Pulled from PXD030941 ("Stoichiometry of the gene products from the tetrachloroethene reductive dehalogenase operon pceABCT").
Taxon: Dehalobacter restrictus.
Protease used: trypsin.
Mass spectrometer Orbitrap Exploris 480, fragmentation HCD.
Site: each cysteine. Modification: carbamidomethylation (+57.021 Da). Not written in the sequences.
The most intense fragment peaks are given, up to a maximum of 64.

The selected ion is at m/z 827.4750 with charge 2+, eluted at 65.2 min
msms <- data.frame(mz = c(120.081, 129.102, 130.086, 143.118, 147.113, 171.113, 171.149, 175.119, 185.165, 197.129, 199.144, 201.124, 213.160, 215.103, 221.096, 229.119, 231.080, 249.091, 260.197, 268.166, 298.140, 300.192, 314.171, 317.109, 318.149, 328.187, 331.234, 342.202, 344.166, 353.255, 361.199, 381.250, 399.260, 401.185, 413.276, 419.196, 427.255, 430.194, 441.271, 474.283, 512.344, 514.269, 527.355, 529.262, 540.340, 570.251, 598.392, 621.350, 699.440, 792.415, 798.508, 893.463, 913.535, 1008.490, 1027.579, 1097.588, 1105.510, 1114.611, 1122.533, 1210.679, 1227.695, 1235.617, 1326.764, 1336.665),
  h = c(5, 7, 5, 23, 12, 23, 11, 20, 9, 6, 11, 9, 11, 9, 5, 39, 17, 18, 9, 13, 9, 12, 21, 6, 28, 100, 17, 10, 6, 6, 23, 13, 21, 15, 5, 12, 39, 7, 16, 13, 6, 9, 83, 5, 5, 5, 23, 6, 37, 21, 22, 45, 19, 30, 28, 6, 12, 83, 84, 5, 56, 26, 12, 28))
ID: LDVVLSNDVTAPVAIK (prob. 99%)
Modifications: none | Molecular formula: C74H128N18O24 | Error: +0.3 ppm | Explained intensity: 60% | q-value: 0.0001
Identified fragments:
- y1, 147.113
- y2, 260.197
- y3, 331.234
- y5, 527.355
- y6, 598.392
- y7, 699.440
- y8, 798.508
- y9, 913.535
- y10, 1027.579
- y11, 1114.611
- y12, 1227.695
- y13, 1326.764
- b2, 229.119
- b3, 328.187
- b4, 427.255
- b5, 540.340
- y1-H2O, 129.102
- y1-NH3, 130.086
- y4-NH3, 413.276
- y11-NH3, 1097.588
- y12-NH3, 1210.679
- a2, 201.124
- a3, 300.192
- a4, 399.260
- a5, 512.344
- internal-VV-CO, 171.149
- internal-VL-CO, 185.165
- internal-PV, 197.129
- internal-VV, 199.144
- internal-VL, 213.160
- internal-DV, 215.103
- internal-APV, 268.166
- internal-DVV, 314.171
- internal-SND, 317.109
- internal-PVAI, 381.250
- internal-LSND, 430.194
Probable second peptide in the scan: GIM(ox)TLNDTGNFIWR, charge 2, m/z 827.41; its peaks: b2 171.113, y1 175.119, b3 318.149, y2 361.199, b4 419.196, y3 474.283, y4 621.350, y6 792.415, y7 893.463, y8 1008.490, y9 1122.533, y10 1235.617, y11 1336.665